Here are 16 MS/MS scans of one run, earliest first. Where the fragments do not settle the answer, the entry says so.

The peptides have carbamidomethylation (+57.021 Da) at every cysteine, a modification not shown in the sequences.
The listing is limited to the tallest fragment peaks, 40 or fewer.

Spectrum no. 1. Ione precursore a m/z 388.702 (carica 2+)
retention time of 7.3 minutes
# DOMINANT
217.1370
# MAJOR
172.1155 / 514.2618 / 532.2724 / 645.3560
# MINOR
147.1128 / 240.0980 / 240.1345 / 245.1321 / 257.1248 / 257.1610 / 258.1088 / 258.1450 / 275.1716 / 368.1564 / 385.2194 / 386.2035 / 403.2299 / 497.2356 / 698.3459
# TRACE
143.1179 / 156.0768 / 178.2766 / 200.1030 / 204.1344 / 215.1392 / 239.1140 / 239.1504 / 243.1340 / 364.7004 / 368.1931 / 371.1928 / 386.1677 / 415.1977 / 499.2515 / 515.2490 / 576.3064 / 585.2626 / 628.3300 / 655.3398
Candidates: {"IMENAAK": "possible", "LMENAAK": "possible"}
The I/L forms fit the peaks equally well.
Assignments for the leading candidate: 147.1128 y1, 217.1370 a2, 245.1321 b2, 257.1248 int NAA, 385.2194 y4-H2O, 386.1677 int ENAA, 386.2035 y4-NH3, 403.2299 y4, 514.2618 y5-H2O, 515.2490 y5-NH3, 532.2724 y5

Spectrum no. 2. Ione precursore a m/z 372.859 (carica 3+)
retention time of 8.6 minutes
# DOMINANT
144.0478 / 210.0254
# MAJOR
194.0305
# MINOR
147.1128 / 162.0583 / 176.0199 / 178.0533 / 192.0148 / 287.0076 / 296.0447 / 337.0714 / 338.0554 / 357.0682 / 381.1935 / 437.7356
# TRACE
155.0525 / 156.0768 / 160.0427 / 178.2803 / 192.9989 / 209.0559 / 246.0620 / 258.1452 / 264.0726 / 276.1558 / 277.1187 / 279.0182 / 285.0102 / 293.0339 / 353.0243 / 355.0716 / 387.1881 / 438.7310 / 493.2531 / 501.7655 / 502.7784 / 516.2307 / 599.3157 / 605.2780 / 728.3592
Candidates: {"NQLRAEEEK": "probable"}
Assignments: 147.1128 y1, 258.1452 y2-H2O, 276.1558 y2, 381.1935 y6 2+, 387.1881 y3-H2O, 437.7356 y7 2+, 493.2531 y8-NH3 2+, 501.7655 y8 2+, 516.2307 y4-H2O, 605.2780 y5

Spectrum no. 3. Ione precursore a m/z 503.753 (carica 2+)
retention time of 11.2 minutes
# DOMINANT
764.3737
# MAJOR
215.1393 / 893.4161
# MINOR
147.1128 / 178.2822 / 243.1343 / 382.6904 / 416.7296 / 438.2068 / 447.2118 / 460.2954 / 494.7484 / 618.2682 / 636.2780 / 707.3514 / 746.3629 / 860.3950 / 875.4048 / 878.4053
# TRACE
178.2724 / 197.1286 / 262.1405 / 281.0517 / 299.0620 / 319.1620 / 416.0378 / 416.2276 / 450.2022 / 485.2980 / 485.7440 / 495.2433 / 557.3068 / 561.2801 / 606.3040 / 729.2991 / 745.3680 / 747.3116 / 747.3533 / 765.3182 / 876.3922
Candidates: {"LEGTRMGDK": "confident"}
Assignments: 147.1128 y1, 215.1393 a2, 243.1343 b2, 262.1405 y2, 319.1620 y3, 382.6904 y7 2+, 438.2068 y8-H2O 2+, 447.2118 y8 2+, 450.2022 y4, 494.7484 p-H2O 2+, 495.2433 p-NH3 2+, 557.3068 b5, 606.3040 y5, 707.3514 y6, 745.3680 b7, 746.3629 y7-H2O, 747.3533 y7-NH3, 764.3737 y7, 860.3950 b8, 875.4048 y8-H2O, 876.3922 y8-NH3, 893.4161 y8

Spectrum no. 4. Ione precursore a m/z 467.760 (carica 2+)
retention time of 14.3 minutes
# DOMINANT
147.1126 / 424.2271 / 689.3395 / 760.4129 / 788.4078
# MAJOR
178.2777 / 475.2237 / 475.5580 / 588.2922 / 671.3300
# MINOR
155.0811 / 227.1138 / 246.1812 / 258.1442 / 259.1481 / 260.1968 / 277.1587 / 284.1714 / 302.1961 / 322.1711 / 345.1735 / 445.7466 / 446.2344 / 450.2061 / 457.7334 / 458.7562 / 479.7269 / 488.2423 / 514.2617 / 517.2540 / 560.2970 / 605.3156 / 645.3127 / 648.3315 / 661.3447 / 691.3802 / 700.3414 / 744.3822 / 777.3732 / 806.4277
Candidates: {"SRICATVK": "confident"}
Assignments: 147.1126 y1, 227.1138 b2-NH3, 246.1812 y2, 345.1735 b6 2+, 458.7562 p-H2O 2+, 517.2540 b4, 560.2970 a5, 588.2922 b5, 661.3447 a6, 671.3300 b6-H2O, 689.3395 b6, 691.3802 y6, 760.4129 a7, 788.4078 b7

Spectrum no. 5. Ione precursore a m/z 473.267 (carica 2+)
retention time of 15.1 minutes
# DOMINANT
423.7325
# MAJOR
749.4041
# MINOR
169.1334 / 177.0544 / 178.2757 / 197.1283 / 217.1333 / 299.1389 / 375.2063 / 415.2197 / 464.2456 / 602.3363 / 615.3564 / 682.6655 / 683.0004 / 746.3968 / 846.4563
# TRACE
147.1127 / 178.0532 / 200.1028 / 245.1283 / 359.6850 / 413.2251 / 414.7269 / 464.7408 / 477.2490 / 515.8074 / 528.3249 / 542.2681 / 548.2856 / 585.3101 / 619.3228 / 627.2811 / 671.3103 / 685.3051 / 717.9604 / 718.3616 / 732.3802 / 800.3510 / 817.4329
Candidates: {"VPFQNRGK": "confident"}
Assignments: 147.1127 y1, 169.1334 a2, 197.1283 b2, 217.1333 int PF-CO, 245.1283 int PF, 375.2063 y6 2+, 415.2197 y7-NH3 2+, 423.7325 y7 2+, 585.3101 y5-NH3, 602.3363 y5, 732.3802 y6-NH3, 749.4041 y6, 846.4563 y7

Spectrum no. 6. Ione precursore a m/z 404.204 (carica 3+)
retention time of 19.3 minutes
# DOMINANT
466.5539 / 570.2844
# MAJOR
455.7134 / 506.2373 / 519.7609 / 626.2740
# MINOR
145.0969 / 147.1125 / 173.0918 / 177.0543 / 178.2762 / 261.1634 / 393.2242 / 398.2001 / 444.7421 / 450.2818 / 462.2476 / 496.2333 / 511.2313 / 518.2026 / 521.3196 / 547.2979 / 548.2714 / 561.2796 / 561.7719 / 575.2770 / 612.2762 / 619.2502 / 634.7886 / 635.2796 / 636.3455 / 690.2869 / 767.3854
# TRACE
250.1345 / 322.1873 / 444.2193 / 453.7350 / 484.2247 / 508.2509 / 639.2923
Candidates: {"ATDRMDAFRK": "confident"}
Assignments: 145.0969 a2, 147.1125 y1, 173.0918 b2, 261.1634 y4 2+, 398.2001 p-H2O 3+, 444.2193 b4, 450.2818 y3, 453.7350 y7-NH3 2+, 462.2476 y7 2+, 518.2026 int DRMD, 519.7609 y8 2+, 521.3196 y4, 561.2796 y9-H2O 2+, 561.7719 y9-NH3 2+, 570.2844 y9 2+, 636.3455 y5, 690.2869 b6, 767.3854 y6

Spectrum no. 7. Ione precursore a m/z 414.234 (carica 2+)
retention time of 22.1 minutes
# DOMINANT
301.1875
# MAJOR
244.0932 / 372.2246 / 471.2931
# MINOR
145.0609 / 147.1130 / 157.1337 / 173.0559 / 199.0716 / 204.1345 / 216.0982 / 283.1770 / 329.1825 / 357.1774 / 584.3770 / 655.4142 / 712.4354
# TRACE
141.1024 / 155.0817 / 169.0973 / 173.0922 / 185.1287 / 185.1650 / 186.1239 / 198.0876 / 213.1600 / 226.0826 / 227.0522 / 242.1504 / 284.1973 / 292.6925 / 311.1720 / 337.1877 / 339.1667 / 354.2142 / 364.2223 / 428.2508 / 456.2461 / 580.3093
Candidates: {"DGALVQPK": "confident"}
Assignments: 145.0609 a2, 147.1130 y1, 157.1337 int AL-CO, 173.0559 b2, 185.1287 int AL, 185.1650 int LV-CO, 213.1600 int LV, 216.0982 a3, 226.0826 b3-H2O, 242.1504 int GAL, 244.0932 b3, 284.1973 int ALV, 292.6925 y5 2+, 329.1825 a4, 339.1667 b4-H2O, 354.2142 y3-H2O, 357.1774 b4, 372.2246 y3, 428.2508 a5, 456.2461 b5, 471.2931 y4, 584.3770 y5, 655.4142 y6, 712.4354 y7

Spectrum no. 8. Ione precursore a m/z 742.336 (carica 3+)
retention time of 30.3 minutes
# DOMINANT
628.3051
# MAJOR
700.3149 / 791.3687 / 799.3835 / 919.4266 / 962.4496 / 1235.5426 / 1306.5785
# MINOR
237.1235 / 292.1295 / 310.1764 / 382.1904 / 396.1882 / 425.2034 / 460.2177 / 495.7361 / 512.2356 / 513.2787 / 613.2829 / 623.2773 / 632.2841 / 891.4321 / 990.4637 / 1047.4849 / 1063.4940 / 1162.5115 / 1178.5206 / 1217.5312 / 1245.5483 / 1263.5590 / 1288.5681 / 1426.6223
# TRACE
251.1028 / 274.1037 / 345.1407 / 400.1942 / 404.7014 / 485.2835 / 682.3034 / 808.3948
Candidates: {"REGGIDYQAGDTYVSTSDYK": "confident"}
Assignments: 274.1037 int GDT, 292.1295 int YQ, 310.1764 y2, 345.1407 int AGDT, 396.1882 b7 2+, 400.1942 b4, 425.2034 y3, 460.2177 b8 2+, 485.2835 a5, 495.7361 b9 2+, 512.2356 y4, 513.2787 b5, 613.2829 y5, 623.2773 b12-H2O 2+, 628.3051 b6, 632.2841 b12 2+, 682.3034 y6-H2O, 700.3149 y6, 791.3687 b7, 799.3835 y7, 891.4321 a8, 919.4266 b8, 962.4496 y8, 990.4637 b9, 1047.4849 b10, 1063.4940 y9, 1162.5115 b11, 1178.5206 y10, 1217.5312 y11-H2O, 1235.5426 y11, 1245.5483 b12-H2O, 1263.5590 b12, 1288.5681 y12-H2O, 1306.5785 y12, 1426.6223 b13

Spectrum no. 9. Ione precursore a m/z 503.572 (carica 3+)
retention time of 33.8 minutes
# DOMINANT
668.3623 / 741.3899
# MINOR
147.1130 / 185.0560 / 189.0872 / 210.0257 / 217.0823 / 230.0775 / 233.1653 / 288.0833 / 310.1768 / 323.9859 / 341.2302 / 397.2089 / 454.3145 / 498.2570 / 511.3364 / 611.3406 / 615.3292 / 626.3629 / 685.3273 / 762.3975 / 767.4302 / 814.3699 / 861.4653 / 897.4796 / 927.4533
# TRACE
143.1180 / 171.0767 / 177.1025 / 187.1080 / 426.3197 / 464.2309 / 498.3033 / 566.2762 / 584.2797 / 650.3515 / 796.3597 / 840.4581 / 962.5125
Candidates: {"SEENSTVFSHLMK": "probable"}
Assignments: 147.1130 y1, 189.0872 a2, 217.0823 b2, 615.3292 y5, 762.3975 y6, 861.4653 y7, 962.5125 y8
Likely interfering peptide: RALIGDDVGLTSYK, charge 3, m/z 503.28; its peaks: 310.1768 y2, 341.2302 b3, 397.2089 y3, 454.3145 b4, 498.2570 y4, 511.3364 b5, 611.3406 y5, 626.3629 b6, 668.3623 y6, 741.3899 b7, 767.4302 y7, 840.4581 b8, 897.4796 b9

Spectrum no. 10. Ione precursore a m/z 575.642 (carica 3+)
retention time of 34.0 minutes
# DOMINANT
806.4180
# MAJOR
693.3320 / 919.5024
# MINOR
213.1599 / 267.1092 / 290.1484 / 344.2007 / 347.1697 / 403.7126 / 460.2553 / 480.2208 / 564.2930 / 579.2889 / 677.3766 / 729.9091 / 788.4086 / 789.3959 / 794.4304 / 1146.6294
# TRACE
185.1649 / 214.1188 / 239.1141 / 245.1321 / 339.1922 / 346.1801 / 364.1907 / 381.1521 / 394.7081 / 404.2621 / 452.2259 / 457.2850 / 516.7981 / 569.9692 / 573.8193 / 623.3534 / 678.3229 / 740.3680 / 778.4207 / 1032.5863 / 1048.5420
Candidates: {"HENVVNLIEICRTK": "confident"}
Assignments: 214.1188 int NV, 239.1141 a2, 267.1092 b2, 290.1484 b5 2+, 339.1922 y5 2+, 347.1697 b6 2+, 381.1521 b3, 394.7081 b7-H2O 2+, 403.7126 b7 2+, 404.2621 y3, 452.2259 a4, 460.2553 b8 2+, 480.2208 b4, 516.7981 y8 2+, 564.2930 y4, 569.9692 p-NH3 3+, 573.8193 y9 2+, 579.2889 b5, 623.3534 y10 2+, 677.3766 y5, 693.3320 b6, 729.9091 y12 2+, 778.4207 a7, 788.4086 b7-H2O, 789.3959 b7-NH3, 794.4304 y13 2+, 806.4180 b7, 919.5024 b8, 1032.5863 y8, 1048.5420 b9, 1146.6294 y9

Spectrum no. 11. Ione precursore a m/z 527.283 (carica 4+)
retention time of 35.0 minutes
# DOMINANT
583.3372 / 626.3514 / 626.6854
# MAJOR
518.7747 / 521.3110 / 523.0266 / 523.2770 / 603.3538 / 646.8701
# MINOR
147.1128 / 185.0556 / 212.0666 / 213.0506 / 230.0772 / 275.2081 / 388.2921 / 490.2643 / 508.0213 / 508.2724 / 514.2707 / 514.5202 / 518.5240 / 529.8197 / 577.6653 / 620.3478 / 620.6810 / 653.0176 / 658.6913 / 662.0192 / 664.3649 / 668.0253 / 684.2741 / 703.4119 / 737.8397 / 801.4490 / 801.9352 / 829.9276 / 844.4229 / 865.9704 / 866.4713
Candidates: {"DNEWRLSFARSEVQLKK": "confident"}
Assignments: 147.1128 y1, 212.0666 b2-H2O, 213.0506 b2-NH3, 230.0772 b2, 275.2081 y2, 388.2921 y3, 521.3110 y13 3+, 523.0266 p-NH3 4+, 523.2770 p-NH3 4+ isotope, 529.8197 y9 2+, 583.3372 y14 3+, 603.3538 y10 2+, 626.3514 y15 3+, 626.6854 y15 3+ isotope, 646.8701 y11 2+, 664.3649 y16 3+, 684.2741 b5-NH3, 703.4119 y12 2+, 737.8397 b12-NH3 2+

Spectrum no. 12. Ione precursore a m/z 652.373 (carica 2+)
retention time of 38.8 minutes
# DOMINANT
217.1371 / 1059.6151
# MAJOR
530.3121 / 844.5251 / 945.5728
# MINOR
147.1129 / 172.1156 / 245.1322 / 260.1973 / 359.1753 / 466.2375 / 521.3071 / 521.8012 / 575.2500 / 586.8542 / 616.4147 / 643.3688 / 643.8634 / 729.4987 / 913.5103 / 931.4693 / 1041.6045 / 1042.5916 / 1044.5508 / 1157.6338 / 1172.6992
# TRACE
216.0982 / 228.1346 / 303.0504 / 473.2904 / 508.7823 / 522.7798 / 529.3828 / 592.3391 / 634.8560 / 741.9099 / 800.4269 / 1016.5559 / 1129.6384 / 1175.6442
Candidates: {"MINTDLSRILK": "confident"}
Assignments: 147.1129 y1, 216.0982 int NT, 217.1371 a2, 228.1346 int IN, 245.1322 b2, 260.1973 y2, 359.1753 b3, 466.2375 b8 2+, 473.2904 y8 2+, 521.3071 y9-H2O 2+, 521.8012 y9-NH3 2+, 522.7798 b9 2+, 529.3828 y4, 530.3121 y9 2+, 575.2500 b5, 586.8542 y10 2+, 616.4147 y5, 643.3688 p-H2O 2+, 643.8634 p-NH3 2+, 729.4987 y6, 844.5251 y7, 931.4693 b8, 945.5728 y8, 1016.5559 a9, 1041.6045 y9-H2O, 1042.5916 y9-NH3, 1044.5508 b9, 1059.6151 y9, 1129.6384 a10, 1157.6338 b10, 1172.6992 y10

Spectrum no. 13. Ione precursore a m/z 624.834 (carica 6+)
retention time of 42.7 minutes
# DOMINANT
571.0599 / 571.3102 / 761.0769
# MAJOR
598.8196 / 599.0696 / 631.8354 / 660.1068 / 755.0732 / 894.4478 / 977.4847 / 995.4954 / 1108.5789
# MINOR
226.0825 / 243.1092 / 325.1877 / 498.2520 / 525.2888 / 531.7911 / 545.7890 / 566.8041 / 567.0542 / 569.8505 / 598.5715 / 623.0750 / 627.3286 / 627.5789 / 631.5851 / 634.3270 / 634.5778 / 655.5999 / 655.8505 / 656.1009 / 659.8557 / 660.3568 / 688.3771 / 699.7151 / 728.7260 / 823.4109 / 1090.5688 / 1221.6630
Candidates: {"[Gln->pyro-Glu]-QGAIYHGLATLLNQPSPMMQRISDRRGSGKPRPK": "probable"}
Assignments: 498.2520 b10 2+, 545.7890 b11-H2O 2+, 569.8505 y10 2+, 699.7151 y18 3+, 728.7260 y19 3+, 761.0769 y20 3+, 823.4109 b8, 894.4478 b9, 977.4847 b10-H2O, 995.4954 b10, 1090.5688 b11-H2O, 1108.5789 b11, 1221.6630 b12

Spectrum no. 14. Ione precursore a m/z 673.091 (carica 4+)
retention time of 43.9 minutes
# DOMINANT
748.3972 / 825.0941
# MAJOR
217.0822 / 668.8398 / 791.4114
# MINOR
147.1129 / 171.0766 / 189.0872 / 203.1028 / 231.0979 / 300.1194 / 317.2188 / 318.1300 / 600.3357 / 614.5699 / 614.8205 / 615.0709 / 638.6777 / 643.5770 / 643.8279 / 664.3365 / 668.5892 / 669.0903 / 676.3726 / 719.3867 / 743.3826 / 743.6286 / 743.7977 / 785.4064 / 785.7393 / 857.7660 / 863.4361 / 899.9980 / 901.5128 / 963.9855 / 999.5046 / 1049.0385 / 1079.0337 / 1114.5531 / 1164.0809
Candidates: {"TDTESELDLISRLSREHGAFDAVK": "probable"}
Assignments: 147.1129 y1, 189.0872 a2, 203.1028 int TE-CO, 217.0822 b2, 231.0979 int TE, 300.1194 b3-H2O, 317.2188 y3, 318.1300 b3, 600.3357 y16 3+, 638.6777 y17 3+, 668.5892 p-H2O 4+, 668.8398 p-NH3 4+, 669.0903 p-NH3 4+ isotope, 676.3726 y18 3+, 719.3867 y19 3+, 748.3972 y20 3+, 791.4114 y21 3+, 825.0941 y22 3+, 863.4361 y23 3+, 899.9980 y16 2+

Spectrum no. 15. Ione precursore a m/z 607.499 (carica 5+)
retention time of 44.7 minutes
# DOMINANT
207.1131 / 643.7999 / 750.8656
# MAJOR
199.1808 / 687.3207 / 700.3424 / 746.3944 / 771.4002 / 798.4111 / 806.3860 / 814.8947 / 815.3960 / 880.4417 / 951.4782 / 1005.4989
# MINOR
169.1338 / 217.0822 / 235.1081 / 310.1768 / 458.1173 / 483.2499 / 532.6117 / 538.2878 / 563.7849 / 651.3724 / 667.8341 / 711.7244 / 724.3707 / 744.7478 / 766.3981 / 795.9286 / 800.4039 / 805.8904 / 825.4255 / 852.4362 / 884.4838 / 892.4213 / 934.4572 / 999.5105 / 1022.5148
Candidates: {"AYDTVREGILDTAQTICDVASRGHEQK": "probable"}
Assignments: 207.1131 a2, 217.0822 int DT, 235.1081 b2, 563.7849 y10 2+, 643.7999 y11 2+, 667.8341 b12 2+, 700.3424 y12 2+, 750.8656 y13 2+, 805.8904 y14-H2O 2+, 806.3860 y14-NH3 2+, 814.8947 y14 2+, 815.3960 y14 2+ isotope, 892.4213 b8, 1005.4989 b9

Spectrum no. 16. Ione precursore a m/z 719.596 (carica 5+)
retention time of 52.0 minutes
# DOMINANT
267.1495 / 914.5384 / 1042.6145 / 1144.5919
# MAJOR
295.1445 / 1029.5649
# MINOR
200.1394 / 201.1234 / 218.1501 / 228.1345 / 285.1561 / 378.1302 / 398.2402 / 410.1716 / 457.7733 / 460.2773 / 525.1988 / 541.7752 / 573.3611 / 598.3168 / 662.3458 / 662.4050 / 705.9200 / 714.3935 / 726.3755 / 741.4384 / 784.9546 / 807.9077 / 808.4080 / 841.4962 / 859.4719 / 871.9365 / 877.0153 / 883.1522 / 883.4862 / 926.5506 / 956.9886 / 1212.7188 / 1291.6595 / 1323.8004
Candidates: {"MAHSRTSTPLLQQYQVALSASPLTSLPRLLDAK": "probable"}
Assignments: 200.1394 y2-H2O, 201.1234 y2-NH3, 218.1501 y2, 398.2402 y7-NH3 2+, 541.7752 b10 2+, 598.3168 b11 2+, 662.3458 b12 2+, 662.4050 y12 2+, 705.9200 y13 2+, 726.3755 b13 2+, 741.4384 y14 2+, 784.9546 y15 2+, 807.9077 b14 2+, 808.4080 b14 2+ isotope, 841.4962 y16 2+, 871.9365 b15 2+, 877.0153 y17 2+, 926.5506 y18 2+, 956.9886 b17 2+, 1323.8004 y12
Likely interfering peptide: FFDDPMLLELAK, charge 2, m/z 719.87; its peaks: 295.1445 b2, 410.1716 b3, 460.2773 y4, 525.1988 b4, 573.3611 y5, 914.5384 y8, 1029.5649 y9, 1144.5919 y10, 1291.6595 y11

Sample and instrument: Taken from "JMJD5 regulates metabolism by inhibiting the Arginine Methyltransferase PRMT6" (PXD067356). Species in the dataset: Homo sapiens and Mus musculus. Cleaved with trypsin. Instrument: Orbitrap Fusion Lumos; fragmentation: HCD.